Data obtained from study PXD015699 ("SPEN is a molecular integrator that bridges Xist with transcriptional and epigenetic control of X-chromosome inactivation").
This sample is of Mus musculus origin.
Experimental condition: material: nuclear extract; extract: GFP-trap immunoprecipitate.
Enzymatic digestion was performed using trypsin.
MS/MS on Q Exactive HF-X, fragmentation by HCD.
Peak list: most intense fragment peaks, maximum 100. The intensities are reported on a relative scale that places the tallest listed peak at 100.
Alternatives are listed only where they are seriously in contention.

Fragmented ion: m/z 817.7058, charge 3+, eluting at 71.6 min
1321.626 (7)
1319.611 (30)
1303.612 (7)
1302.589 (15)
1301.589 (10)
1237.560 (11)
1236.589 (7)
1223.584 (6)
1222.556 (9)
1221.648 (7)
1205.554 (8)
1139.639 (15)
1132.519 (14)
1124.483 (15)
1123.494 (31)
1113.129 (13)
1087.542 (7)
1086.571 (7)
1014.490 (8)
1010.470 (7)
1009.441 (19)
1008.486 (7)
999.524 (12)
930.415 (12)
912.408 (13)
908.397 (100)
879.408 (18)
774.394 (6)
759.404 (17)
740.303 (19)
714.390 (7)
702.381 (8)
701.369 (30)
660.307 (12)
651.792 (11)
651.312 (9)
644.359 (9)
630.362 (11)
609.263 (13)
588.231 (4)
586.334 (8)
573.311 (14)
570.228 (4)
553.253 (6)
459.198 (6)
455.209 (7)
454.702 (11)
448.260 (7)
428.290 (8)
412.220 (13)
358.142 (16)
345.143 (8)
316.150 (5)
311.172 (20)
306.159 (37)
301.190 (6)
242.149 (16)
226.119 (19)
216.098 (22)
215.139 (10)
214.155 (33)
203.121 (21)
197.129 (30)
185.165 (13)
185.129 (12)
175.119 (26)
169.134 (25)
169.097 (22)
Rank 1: QLPMETETMAPVNTPAMSTDMR - near certain
Elemental formula: C100H167N27O36S4
Calculated mass: 2450.0950 Da
Cleavages seen: 11 of 21
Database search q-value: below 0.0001
Protein match: WW domain-containing transcription regulator protein 1 (Wwtr1, Q9EPK5)
Fragment annotation: y1 175.119; y2 306.159; y5 609.263; y6 740.303; y8 908.397; y8^2 454.702; y9 1009.441; y10 1123.494; y11 1222.556; y12 1319.611; y12^2 660.307; b2 242.149; b8 930.415; y12-H2O 1301.589; y12-NH3 1302.589; y12-H2O^2 651.312; y12-NH3^2 651.792; b8-H2O 912.408; a2 214.155; AP internal 169.097; PV-CO internal 169.134; PV internal 197.129; NT internal 216.098; PVN internal 311.172; PME internal 358.142; PVNT internal 412.220; PMETE internal 588.231